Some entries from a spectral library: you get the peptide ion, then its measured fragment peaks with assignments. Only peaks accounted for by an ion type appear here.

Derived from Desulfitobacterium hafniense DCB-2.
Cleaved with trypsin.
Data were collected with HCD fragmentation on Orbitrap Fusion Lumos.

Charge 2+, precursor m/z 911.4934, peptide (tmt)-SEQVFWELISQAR
120.081: 16.3 Imm-F; 158.093: 14.1 y1-NH3;
159.092: 30.7 Imm-W; 175.120: 60.4 y1;
216.099: 8.7 internal-SQ; 228.135: 7.0 internal-QV;
229.130: 8.8 y2-NH3; 230.171: 82.6 cleaved tag;
246.157: 13.1 y2; 289.208: 23.5 a1;
316.131: 20.4 internal-WE; 317.204: 30.7 b1;
334.156: 17.3 internal-FW; 374.217: 6.9 y3;
418.252: 19.5 a2; 428.235: 6.4 b2-H2O;
429.215: 8.6 internal-WEL; 444.223: 7.2 y4-NH3;
446.247: 58.3 b2; 461.249: 19.9 y4;
463.199: 18.0 internal-FWE; 546.311: 32.1 a3;
562.271: 7.7 internal-VFWE; 574.306: 92.3 b3;
574.333: 10.3 y5; 576.284: 9.7 internal-FWEL;
645.380: 31.3 a4; 673.375: 79.1 b4;
687.417: 40.8 y6; 792.448: 19.5 a5;
816.461: 17.8 y7; 820.444: 100.0 b5;
902.982: 13.3 prec-NH3++; 978.528: 13.0 a6;
1002.540: 31.9 y8; 1006.519: 39.9 b6;
1135.567: 74.2 b7; 1149.609: 62.3 y9;
1361.729: 9.0 b9; 1376.737: 33.3 y11;
1505.777: 15.5 y12
Probability: 0.99